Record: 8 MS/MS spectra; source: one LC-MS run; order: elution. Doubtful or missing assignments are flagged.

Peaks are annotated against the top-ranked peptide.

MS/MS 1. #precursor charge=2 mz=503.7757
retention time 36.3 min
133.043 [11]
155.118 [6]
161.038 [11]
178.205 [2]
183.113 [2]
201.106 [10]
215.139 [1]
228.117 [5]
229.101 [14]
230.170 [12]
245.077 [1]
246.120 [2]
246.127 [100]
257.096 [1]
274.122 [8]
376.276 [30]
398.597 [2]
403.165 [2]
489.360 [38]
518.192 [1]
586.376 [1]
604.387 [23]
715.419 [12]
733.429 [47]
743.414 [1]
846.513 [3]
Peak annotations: {"376.276": "y1 +K[TMT6plex]", "489.360": "y2 +L", "604.387": "y3 +D", "403.165": "b4", "518.192": "b5 +D", "586.376": "y3-18", "230.170": "whole tag"}
Putative peptide: [Acetyl]-MATGDLK[TMT6plex] [55%]

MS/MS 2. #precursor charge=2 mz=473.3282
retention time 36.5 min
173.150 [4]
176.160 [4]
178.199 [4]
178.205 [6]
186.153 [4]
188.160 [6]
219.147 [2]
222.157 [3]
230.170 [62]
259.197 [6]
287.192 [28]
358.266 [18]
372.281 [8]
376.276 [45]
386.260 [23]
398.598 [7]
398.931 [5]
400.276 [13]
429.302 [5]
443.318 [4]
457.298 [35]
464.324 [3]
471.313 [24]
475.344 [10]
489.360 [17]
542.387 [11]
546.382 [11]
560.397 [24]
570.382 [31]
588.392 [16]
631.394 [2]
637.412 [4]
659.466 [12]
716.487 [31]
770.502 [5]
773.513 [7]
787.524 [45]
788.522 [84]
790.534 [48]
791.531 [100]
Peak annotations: none made
Putative peptide: unassigned

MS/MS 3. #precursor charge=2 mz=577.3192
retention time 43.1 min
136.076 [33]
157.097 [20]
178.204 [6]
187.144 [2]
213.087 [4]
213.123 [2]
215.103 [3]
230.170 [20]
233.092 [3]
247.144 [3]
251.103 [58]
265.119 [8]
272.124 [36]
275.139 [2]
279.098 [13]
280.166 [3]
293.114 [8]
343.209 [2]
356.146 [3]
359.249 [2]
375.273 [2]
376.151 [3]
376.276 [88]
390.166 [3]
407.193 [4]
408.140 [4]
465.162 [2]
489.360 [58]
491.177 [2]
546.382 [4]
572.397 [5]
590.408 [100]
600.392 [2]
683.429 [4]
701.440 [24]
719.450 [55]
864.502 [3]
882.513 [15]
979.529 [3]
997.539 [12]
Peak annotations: none made
Putative peptide: not identified

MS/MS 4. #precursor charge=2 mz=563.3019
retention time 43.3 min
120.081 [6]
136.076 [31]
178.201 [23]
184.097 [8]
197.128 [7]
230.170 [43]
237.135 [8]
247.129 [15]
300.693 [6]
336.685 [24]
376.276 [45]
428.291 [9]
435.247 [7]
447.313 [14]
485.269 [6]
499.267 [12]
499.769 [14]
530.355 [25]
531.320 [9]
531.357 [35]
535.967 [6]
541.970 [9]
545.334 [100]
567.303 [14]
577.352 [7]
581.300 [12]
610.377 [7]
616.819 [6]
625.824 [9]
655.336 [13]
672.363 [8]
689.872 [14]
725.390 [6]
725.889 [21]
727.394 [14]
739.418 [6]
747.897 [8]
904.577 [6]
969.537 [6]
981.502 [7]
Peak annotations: none made
Putative peptide: no reliable match

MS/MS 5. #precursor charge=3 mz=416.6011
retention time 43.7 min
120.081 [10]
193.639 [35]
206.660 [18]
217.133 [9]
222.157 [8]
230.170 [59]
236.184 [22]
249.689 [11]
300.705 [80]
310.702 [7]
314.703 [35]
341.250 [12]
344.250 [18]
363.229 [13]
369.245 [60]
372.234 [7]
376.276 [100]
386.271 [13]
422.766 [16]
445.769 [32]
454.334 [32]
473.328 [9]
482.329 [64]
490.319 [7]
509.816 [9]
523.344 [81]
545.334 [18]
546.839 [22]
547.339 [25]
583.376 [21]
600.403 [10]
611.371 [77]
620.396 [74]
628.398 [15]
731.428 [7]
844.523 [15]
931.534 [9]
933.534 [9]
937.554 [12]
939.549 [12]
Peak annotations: {"376.276": "y1 +K[TMT6plex]", "490.319": "y2 +N", "386.271": "b1 +[TMT6plex]-R", "193.639": "b1^2", "600.403": "b3 +LT", "300.705": "b3^2", "731.428": "y5-18", "482.329": "b2-17", "583.376": "b3-17", "230.170": "whole tag"}
Putative peptide: [TMT6plex]-RLTSANK[TMT6plex] [30%]

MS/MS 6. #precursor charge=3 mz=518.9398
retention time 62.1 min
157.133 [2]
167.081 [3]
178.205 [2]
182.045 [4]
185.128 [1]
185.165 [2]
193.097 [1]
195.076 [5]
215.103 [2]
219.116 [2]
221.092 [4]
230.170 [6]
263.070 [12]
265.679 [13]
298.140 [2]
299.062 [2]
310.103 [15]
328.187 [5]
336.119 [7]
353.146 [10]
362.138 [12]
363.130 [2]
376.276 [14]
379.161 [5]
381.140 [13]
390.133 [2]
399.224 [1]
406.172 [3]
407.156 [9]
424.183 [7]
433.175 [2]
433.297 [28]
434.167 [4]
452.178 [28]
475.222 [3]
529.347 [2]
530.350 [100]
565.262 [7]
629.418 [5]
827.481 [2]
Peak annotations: none made
Putative peptide: unidentified

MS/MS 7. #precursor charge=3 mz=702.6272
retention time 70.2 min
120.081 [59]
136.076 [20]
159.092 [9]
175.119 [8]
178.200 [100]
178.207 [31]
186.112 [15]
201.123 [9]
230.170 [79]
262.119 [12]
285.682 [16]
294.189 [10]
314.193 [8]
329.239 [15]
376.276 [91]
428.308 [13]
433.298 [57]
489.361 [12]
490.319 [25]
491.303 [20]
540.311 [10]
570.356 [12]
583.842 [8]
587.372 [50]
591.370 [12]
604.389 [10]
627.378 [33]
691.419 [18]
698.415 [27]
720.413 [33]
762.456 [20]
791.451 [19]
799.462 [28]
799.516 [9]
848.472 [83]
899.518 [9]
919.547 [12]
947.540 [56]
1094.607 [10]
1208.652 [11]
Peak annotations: none made
Putative peptide: not identified

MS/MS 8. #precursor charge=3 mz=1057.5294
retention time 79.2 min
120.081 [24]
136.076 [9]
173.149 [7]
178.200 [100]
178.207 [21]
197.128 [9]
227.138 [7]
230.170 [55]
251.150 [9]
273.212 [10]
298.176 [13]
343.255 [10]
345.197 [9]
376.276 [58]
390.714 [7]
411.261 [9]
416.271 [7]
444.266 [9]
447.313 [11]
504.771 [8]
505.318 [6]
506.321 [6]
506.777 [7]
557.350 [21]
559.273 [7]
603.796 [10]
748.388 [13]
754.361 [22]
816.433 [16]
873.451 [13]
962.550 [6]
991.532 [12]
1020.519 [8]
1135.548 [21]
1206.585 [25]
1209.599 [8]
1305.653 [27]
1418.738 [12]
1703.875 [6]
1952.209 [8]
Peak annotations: none made
Putative peptide: none found

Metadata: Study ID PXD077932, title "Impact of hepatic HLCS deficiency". Taxonomy: Mus musculus. Sample conditions: run type: fraction series; material: liver; genotype: Hlcs floxed; time: 24 h fasted; tmt mix: eGFP-injected control and iCre-injected Hlcs liver knockout; fraction: 10. The protease used was trypsin. Fragmentation by HCD; spectra measured on Orbitrap Fusion Lumos.